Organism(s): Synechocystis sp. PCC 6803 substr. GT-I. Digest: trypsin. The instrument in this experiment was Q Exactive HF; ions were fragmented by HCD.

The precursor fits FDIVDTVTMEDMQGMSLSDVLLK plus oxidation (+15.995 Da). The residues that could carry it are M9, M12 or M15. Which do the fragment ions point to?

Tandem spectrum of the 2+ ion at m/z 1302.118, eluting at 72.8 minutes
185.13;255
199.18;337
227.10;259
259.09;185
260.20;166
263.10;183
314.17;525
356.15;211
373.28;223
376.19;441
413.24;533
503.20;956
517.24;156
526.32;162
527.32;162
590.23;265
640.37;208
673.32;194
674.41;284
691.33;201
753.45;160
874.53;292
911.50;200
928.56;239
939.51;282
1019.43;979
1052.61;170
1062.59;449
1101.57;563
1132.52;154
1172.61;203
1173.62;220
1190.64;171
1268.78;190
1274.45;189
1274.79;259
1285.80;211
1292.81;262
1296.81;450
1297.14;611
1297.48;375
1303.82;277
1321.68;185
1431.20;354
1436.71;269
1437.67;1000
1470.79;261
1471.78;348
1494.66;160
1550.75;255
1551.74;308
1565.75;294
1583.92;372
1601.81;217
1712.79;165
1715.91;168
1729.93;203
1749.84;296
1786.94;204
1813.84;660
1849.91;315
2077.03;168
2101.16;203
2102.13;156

The answer is M9, corresponding to FDIVDTVTM(ox)EDMQGMSLSDVLLK. The fragment evidence, y12 at 1321.68, y13 at 1436.71 and y14 at 1565.75, agrees with M9 but not with M12. Supporting ion data: y10 at 1062.59, y13 at 1436.71 and y14 at 1565.75. Fit: M9, not M15.

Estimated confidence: 0.99
Peak annotations:
260.20 y2
373.28 y3
674.41 y6
874.53 y8
1062.59 y10
1190.64 y11
1321.68 y12
1436.71 y13
1565.75 y14
1712.79 y15
1813.84 y16
263.10 b2
376.19 b3
691.33 b6
1173.62 y11-NH3
1749.84 y16-CH4SO
673.32 b6-H2O